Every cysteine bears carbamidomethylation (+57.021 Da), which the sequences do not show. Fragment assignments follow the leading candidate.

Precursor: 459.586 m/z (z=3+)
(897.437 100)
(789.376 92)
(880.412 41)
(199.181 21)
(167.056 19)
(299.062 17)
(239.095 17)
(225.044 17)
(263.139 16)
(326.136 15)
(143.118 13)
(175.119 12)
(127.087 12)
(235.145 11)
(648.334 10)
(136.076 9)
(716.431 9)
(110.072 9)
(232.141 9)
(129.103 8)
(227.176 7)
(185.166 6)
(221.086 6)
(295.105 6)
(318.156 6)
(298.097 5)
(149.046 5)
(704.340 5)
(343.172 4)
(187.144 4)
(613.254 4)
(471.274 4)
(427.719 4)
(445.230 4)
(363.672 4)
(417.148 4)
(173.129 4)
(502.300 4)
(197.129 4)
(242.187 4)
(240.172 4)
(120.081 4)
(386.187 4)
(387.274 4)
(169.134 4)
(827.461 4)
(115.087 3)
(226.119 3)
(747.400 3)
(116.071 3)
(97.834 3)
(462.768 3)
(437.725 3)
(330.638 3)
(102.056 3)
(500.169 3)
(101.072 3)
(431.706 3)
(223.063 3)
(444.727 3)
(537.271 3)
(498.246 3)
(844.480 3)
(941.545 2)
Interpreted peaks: 102.06 is imm(E), 110.07 is imm(H), 136.08 is imm(Y), 175.12 is y(1), 199.18 is a(2), 227.18 is b(2), 318.16 is y(5)++, 386.19 is y(7)-H2O++, 444.73 is y(8)++, 498.25 is y(4), 789.38 is y(7)
Match: IIVYVPGHGHER - very high
Modifications: none
Intensity explained: 27%
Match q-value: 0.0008
Taxon: Pseudomonas aeruginosa
Precursor neutral mass: 1375.736 Da

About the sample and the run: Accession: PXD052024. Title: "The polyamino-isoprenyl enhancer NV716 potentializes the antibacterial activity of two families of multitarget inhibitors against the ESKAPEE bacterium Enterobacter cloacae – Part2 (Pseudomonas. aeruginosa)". organism=Pseudomonas aeruginosa BWHPSA046. The proteins underwent trypsin digestion. The instrument used was Q Exactive Plus. Peaks come from MaxQuant's processed lists, in which most multiply charged fragments are given as 1+.